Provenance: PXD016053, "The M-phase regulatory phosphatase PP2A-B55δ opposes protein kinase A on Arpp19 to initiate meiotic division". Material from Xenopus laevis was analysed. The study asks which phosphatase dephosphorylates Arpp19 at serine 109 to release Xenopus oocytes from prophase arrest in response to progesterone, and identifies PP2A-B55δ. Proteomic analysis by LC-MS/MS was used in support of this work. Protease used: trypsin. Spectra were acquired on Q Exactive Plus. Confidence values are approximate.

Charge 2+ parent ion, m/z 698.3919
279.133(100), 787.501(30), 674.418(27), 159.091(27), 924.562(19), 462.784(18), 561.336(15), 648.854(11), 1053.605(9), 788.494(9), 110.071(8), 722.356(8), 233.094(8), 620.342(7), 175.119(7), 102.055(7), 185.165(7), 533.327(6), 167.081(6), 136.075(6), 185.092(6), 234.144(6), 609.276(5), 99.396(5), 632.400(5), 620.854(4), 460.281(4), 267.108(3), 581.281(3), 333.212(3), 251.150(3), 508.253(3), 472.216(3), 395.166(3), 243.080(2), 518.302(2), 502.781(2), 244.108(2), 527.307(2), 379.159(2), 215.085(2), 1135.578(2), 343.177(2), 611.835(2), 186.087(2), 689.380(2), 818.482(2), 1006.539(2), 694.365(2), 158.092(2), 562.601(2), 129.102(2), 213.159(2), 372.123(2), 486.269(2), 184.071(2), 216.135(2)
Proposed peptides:
- VGWEHLLTTIAR, 0.99
Mods: none
Chemical formula: C64H102N18O17
Mass error: +1.6 ppm
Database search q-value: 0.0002
Order not fixed by the main ion series: T9-A11
Peak identities:
mz,ion
102.055,immonium E
110.071,immonium H
129.102,a2
158.092,y1-NH3
159.091,immonium W
175.119,y1
244.108,internal GW
251.150,internal HL
267.108,internal EH
343.177,b3
460.281,y4
462.784,y8^2
472.216,b4
518.302,y9-H2O^2
527.307,y9^2
561.336,y5
581.281,a5
609.276,b5
611.835,y10-NH3^2
620.342,y10^2
648.854,y11^2
674.418,y6
689.380,prec-H2O^2
694.365,a6
722.356,b6
787.501,y7
924.562,y8
1053.605,y9